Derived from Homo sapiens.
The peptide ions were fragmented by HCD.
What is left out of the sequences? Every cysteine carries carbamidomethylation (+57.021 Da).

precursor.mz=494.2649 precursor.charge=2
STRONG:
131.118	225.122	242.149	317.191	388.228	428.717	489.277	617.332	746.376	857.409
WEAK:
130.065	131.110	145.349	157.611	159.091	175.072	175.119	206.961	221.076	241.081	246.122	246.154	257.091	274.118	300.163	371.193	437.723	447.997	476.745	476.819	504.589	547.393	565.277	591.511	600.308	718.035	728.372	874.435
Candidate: LQEQTAAAR [99%]
PTMs: none
Calculated monoisotopic mass: 986.5145 Da
Mass error: +0.7 ppm
Explained intensity: 76%
Backbone bonds with an ion: 8 of 8
Stretches of unproven order: none
Fragment matches:
175.119	y1
246.154	y2
317.191	y3
388.228	y4
489.277	y5
617.332	y6
746.376	y7
874.435	y8
437.723	y8++
242.149	b2
371.193	b3
300.163	y3-NH3
728.372	y7-H2O
857.409	y8-NH3
428.717	y8-H2O++
225.122	b2-NH3